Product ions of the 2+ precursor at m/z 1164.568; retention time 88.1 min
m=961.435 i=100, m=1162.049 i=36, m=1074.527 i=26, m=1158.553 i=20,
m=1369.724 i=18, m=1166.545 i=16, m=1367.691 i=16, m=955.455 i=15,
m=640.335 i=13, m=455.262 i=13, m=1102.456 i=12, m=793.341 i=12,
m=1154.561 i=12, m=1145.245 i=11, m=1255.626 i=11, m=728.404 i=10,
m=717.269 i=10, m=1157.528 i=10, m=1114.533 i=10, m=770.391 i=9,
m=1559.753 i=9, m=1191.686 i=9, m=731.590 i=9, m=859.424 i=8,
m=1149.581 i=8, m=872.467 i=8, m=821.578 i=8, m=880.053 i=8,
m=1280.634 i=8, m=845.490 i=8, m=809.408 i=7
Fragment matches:
y6 793.341
y8 +PA 961.435
y9 +L 1074.527
y13 1559.753
b6 640.335
b9 +EEG 955.455
b12 +WLL 1367.691
First choice: (+26.02)-IWVSAGEEGWLLPADTESWR, 0.35
Neutral mass: 2327.121 Da

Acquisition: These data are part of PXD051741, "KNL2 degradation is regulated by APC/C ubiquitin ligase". Derived from Arabidopsis thaliana. The sample: extract: IgG bead affinity purification, in-gel tryptic digest. The sample was digested using trypsin. Mass spectrometer: maXis.